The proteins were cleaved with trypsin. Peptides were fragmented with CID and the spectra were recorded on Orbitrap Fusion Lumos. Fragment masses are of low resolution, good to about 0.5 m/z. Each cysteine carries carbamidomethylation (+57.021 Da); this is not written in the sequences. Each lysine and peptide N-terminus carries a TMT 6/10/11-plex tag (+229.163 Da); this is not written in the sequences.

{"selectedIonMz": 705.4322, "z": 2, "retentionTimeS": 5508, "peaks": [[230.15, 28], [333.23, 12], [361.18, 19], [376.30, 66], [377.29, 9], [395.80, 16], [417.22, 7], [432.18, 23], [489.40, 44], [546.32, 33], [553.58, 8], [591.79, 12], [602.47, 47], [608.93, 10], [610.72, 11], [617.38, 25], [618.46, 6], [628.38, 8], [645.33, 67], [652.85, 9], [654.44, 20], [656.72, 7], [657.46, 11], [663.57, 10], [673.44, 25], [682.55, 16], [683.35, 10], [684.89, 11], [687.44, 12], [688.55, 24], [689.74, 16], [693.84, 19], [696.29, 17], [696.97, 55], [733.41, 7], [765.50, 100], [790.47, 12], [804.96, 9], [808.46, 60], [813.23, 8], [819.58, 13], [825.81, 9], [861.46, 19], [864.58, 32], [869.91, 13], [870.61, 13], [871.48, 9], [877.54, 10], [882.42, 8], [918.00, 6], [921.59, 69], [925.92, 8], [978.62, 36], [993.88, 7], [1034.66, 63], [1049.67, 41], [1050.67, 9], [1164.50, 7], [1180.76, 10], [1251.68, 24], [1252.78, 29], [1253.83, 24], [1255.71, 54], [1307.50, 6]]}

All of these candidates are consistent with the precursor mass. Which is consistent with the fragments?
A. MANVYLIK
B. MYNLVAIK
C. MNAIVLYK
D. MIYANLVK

The peptide is MANVYLIK (A).

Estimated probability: 99%
Assignments:
ion	m/z
y1+	376.30
y2+	489.40
y3+	602.47
y4+	765.50
y5+	864.58
y6+	978.62
y7+	1049.67
b1+	361.18
b2+	432.18
b3+	546.32
b4+	645.33
b5+	808.46
b6+	921.59
b7+	1034.66
b4-NH3+	628.38
b5-H2O+	790.47
a1+	333.23
a4+	617.38
prec-H2O++	696.29
y1+ isotope	377.29
y7+ isotope	1050.67